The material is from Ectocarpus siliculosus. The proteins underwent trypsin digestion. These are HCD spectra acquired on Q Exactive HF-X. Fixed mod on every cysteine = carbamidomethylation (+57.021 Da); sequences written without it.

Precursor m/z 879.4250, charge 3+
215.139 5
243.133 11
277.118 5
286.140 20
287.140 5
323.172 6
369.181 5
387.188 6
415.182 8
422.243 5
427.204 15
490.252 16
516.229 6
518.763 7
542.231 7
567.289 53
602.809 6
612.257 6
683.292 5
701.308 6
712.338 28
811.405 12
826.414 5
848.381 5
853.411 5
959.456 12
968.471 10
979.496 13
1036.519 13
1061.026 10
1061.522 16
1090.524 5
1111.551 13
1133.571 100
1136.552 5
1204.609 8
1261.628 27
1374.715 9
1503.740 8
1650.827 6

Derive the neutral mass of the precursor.
The expression (m/z − 1.00728) × 3 evaluates to 2635.253 Da.

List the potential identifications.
{"GDLETGQGEVFELGAPGPAVGLDHDR": "secure"}

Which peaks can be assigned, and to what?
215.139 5 int LE-CO
243.133 11 int LE
277.118 5 int FE
286.140 20 b3
287.140 5 ?
323.172 6 int APGP
369.181 5 ?
387.188 6 a4
415.182 8 b4
422.243 5 int PGPAV
427.204 15 y3
490.252 16 y9++
516.229 6 b5
518.763 7 y10++
542.231 7 y4
567.289 53 y11++
602.809 6 y12++
612.257 6 ?
683.292 5 ?
701.308 6 b7
712.338 28 y6
811.405 12 y7
826.414 5 ?
848.381 5 ?
853.411 5 ?
959.456 12 ?
968.471 10 ?
979.496 13 y9
1036.519 13 y10
1061.026 10 y21++
1061.522 16 y21++ M+1
1090.524 5 ?
1111.551 13 y22++
1133.571 100 y11
1136.552 5 ?
1204.609 8 y12
1261.628 27 y13
1374.715 9 y14
1503.740 8 ?
1650.827 6 y16

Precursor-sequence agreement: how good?
We calculate m/z 879.4244, so the error is +0.7 ppm.